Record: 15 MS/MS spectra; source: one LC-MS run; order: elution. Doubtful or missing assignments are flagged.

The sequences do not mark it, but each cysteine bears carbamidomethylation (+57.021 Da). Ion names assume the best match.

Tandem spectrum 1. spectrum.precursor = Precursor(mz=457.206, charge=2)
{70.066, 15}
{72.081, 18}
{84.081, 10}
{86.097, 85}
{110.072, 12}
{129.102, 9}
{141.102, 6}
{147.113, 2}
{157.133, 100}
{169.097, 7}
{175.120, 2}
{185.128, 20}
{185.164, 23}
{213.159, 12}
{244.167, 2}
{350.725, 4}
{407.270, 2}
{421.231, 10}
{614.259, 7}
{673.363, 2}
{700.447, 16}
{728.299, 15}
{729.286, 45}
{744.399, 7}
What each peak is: -
Suggested sequence: not identified

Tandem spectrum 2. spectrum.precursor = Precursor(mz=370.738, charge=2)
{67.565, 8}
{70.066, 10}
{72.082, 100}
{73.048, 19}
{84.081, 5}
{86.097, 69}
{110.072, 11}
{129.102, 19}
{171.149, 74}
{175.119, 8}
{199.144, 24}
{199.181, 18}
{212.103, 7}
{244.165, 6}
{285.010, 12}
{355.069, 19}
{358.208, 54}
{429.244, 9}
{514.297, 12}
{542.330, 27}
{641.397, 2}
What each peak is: 70.066 [P immonium]; 72.082 [V immonium]; 84.081 [K-NH3 immonium]; 86.097 [L/I immonium]; 129.102 [y1-H2O+]; 171.149 [a2+]; 199.144 [b2+]; 212.103 [PN internal]; 358.208 [y3+]; 429.244 [y4+]; 542.330 [y5+]; 641.397 [y6+]
Suggested sequence: VVLAPNK, probability 85%; else something unlisted, probability 15%
PTMs: none
Molecular formula: C34H61N9O9
Bonds covered: 4 of 6
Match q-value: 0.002

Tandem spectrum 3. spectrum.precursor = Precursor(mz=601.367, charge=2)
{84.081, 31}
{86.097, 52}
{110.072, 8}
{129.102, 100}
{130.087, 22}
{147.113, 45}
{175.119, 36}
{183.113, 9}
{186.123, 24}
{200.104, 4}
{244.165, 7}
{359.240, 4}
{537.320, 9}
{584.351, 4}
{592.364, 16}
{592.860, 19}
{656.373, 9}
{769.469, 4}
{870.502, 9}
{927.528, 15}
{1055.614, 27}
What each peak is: 84.081 [K-NH3 immonium]; 86.097 [L/I immonium]; 129.102 [y1-H2O+]; 130.087 [y1-NH3+]; 147.113 [y1+]; 186.123 [GK internal]; 592.364 [precursor-H2O++]; 592.860 [precursor-NH3++]; 656.373 [b6+]; 769.469 [b7+]; 870.502 [b8+]; 927.528 [b9+]; 1055.614 [b10+]
Suggested sequence: LTDRIGITGKK, probability 90%
PTMs: none
Molecular formula: C52H96N16O16
Bonds covered: 5 of 10
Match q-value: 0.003

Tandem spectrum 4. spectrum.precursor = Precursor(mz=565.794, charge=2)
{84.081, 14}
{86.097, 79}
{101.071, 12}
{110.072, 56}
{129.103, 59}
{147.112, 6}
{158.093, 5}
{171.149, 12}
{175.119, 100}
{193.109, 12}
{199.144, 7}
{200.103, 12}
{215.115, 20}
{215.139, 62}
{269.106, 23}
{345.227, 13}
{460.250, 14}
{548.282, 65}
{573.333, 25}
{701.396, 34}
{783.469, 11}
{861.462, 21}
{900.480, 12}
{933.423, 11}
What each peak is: 86.097 [L/I immonium]; 101.071 [Q immonium]; 158.093 [y1-NH3+]; 175.119 [y1+]; 200.103 [AQ internal]; 345.227 [y3+]; 460.250 [y4+]; 573.333 [y5+]; 701.396 [y6+]; 900.480 [y8+]
Suggested sequence: ETAQQLDAVR, probability 98%
PTMs: none
Molecular formula: C46H79N15O18
Bonds covered: 6 of 9
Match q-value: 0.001

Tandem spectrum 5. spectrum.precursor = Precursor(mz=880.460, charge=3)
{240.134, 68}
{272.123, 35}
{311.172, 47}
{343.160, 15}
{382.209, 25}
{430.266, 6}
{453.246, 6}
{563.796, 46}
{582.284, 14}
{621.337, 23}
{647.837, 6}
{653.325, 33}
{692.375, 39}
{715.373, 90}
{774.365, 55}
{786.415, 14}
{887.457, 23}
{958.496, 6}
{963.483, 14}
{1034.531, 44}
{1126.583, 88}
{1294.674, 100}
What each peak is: -
Suggested sequence: none found

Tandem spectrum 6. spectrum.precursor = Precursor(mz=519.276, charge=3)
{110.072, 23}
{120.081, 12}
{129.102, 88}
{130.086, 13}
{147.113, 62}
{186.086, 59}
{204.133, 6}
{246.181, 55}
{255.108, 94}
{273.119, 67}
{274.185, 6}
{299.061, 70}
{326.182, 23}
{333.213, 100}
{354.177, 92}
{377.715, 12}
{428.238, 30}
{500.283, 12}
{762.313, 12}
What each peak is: -
Suggested sequence: no reliable match

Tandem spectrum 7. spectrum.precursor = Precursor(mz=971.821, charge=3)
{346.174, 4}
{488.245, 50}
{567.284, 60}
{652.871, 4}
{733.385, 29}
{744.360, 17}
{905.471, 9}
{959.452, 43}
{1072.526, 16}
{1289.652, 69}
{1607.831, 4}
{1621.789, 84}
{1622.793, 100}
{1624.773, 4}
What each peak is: -
Suggested sequence: no reliable match

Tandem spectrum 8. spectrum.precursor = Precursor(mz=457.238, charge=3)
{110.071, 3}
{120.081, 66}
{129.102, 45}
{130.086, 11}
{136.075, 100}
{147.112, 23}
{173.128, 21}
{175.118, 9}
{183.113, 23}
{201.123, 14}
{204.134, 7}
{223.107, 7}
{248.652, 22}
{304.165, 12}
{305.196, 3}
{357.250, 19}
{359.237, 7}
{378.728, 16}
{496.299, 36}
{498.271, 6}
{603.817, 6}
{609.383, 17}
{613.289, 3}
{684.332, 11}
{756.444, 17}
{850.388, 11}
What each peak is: -
Suggested sequence: no reliable match

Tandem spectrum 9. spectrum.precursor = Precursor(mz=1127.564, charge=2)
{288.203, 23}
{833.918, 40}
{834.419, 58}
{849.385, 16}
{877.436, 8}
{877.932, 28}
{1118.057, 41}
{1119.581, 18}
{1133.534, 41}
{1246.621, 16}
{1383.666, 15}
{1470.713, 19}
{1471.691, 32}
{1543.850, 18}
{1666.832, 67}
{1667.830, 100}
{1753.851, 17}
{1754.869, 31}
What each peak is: -
Suggested sequence: not identified
Part of the spectrum fits: LGAAWSPVSHLNAVCNSAELR, 2+, precursor 1126.57. Ions: 288.203 [y2+]; 849.385 [y7+]; 1133.534 [y10+]; 1246.621 [y11+]; 1470.713 [y13+]; 1666.832 [y15+]

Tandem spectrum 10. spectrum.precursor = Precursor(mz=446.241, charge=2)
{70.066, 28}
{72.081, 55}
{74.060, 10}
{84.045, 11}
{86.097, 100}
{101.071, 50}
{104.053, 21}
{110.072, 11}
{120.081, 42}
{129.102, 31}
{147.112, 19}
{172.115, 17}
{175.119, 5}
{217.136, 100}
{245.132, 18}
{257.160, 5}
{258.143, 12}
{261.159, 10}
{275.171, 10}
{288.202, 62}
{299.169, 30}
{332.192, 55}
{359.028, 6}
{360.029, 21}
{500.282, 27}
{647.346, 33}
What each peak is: 70.066 [P immonium]; 86.097 [L/I immonium]; 104.053 [M immonium]; 120.081 [F immonium]; 175.119 [y1+]; 217.136 [a2+]; 245.132 [b2+]; 261.159 [IF internal]; 288.202 [y2+]; 500.282 [y4+]; 647.346 [y5+]
Suggested sequence: MIFPDLR, probability 60%; else something unlisted, probability 40%

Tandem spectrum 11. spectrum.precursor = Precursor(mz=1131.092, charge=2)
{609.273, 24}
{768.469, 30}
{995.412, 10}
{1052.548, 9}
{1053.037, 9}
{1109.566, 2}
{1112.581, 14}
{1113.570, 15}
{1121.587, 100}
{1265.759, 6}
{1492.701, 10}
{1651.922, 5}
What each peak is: -
Suggested sequence: none found

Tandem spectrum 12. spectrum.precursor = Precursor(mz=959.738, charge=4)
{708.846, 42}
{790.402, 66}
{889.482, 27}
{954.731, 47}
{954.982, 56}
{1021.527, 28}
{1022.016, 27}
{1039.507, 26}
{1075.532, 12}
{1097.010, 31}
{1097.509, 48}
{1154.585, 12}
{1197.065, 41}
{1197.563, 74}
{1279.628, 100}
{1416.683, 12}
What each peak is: 708.846 [y14++]; 790.402 [y8+]; 889.482 [y9+]; 1075.532 [y11+]; 1279.628 [y13+]; 1416.683 [y14+]
Suggested sequence: AATEALKRYPAVNASIDGTDIVYHGFADVGVAVSSDR, probability 60%; else something unlisted, probability 40%

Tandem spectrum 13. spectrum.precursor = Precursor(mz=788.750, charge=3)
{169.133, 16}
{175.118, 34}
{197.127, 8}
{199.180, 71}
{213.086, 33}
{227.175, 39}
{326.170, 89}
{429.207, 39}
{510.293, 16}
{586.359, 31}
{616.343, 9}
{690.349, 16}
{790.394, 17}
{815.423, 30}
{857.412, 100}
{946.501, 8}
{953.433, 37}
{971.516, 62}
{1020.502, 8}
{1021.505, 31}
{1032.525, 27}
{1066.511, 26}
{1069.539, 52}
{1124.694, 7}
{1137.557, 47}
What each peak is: -
Suggested sequence: no confident match

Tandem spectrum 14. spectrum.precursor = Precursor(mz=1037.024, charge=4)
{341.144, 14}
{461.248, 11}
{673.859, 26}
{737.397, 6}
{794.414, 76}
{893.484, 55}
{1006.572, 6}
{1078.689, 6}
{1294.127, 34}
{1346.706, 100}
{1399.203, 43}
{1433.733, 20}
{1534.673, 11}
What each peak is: 341.144 [PGDA internal]; 461.248 [y4+]; 673.859 [y13++]; 737.397 [y6+]; 794.414 [y7+]; 893.484 [y8+]; 1006.572 [y9+]; 1346.706 [y13+]
Suggested sequence: SGKRGDIQIQGVGNLLTQM[Oxidation]AGCCQPLPGDAIVGYITQGR, probability 60%; else something unlisted, probability 40%

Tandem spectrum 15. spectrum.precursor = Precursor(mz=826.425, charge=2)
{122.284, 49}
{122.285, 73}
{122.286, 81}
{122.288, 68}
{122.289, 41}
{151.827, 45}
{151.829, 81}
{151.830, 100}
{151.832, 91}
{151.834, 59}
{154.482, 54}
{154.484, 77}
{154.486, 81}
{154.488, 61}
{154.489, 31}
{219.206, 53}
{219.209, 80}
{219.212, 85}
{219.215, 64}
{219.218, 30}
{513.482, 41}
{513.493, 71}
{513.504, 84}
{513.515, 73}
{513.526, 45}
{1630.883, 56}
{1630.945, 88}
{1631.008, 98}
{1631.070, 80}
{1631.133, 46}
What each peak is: -
Suggested sequence: no peptide assigned

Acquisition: The sample originates from Pseudomonas putida KT2440. Conditions of this sample: strain: PaW85 (KT2440 isogenic); material: whole cells; genotype: wild type; medium: M9 glucose + casamino acids; time: mid-log phase. Proteins were cut into peptides with trypsin. These spectra were measured on LTQ Orbitrap XL.